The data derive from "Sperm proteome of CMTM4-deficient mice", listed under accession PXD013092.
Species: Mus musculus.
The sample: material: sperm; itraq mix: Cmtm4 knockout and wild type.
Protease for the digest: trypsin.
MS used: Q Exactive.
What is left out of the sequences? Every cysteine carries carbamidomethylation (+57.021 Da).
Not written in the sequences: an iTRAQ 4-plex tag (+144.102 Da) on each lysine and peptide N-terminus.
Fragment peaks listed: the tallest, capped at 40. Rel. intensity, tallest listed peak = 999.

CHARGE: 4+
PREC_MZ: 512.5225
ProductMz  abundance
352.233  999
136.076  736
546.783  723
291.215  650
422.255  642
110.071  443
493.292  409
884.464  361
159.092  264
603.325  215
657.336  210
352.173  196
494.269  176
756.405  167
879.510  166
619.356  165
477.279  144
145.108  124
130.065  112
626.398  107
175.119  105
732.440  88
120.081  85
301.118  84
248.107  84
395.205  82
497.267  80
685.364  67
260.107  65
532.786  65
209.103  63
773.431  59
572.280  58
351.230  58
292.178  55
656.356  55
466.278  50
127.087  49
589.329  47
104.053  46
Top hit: SYVYVQHALWYAMK
ID confidence: high, 99%
Formula: C93[13C]6H143N21[15N]2O22S
Monoisotopic mass: 2046.0641 Da
Explained intensity: 65%
Bond coverage: 11 of 13
Source protein: Cystatin-13 (Cst13, Q80ZN5)
Protein's organism: Mus musculus
Peak assignments:
| m/z | ion |
|---|---|
| 291.215 | y1 |
| 422.255 | y2 |
| 493.292 | y3 |
| 656.356 | y4 |
| 395.205 | b2 |
| 494.269 | b3 |
| 657.336 | b4 |
| 756.405 | b5 |
| 884.464 | b6 |
| 546.783 | b8^2 |
| 603.325 | b9^2 |
| 466.278 | a3 |
| 209.103 | internal HA |
| 104.053 | Imm-M |
| 110.071 | Imm-H |
| 136.076 | Imm-Y |
| 159.092 | Imm-W |
| 145.108 | tag ion |